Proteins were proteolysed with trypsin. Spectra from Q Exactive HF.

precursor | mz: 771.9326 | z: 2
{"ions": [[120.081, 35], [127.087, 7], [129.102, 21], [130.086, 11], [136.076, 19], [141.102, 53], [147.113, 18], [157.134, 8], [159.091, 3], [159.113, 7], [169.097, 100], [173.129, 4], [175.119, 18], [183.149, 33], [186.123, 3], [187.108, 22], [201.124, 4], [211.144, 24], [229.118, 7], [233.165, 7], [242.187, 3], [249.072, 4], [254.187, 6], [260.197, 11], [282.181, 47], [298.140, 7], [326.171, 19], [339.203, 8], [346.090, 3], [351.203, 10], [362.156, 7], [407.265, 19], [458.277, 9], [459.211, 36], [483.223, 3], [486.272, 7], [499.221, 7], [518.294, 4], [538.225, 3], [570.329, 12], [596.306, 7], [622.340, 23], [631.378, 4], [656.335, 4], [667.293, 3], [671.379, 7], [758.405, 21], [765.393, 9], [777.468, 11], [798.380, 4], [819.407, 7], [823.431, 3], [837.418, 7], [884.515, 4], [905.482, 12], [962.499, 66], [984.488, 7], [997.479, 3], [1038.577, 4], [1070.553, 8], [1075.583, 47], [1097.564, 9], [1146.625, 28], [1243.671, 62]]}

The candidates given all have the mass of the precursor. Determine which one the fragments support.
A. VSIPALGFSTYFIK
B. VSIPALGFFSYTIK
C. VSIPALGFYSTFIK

Pick A, VSIPALGFSTYFIK.

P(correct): 99%
Matched peaks:
  120.081 immonium F
  129.102 y1-H2O
  130.086 y1-NH3
  136.076 immonium Y
  147.113 y1
  159.113 a2
  169.097 b2-H2O
  173.129 internal-SI-CO
  183.149 internal-IP-CO
  187.108 b2
  201.124 internal-SI
  211.144 internal-IP
  242.187 y2-H2O
  260.197 y2
  282.181 b3-H2O
  339.203 internal-PALG
  407.265 y3
  486.272 internal-PALGF
  499.221 internal-FSTY
  570.329 y4
  622.340 y11++
  671.379 y5
  758.405 y6
  905.482 y7
  962.499 y8
  1075.583 y9
  1146.625 y10
  1243.671 y11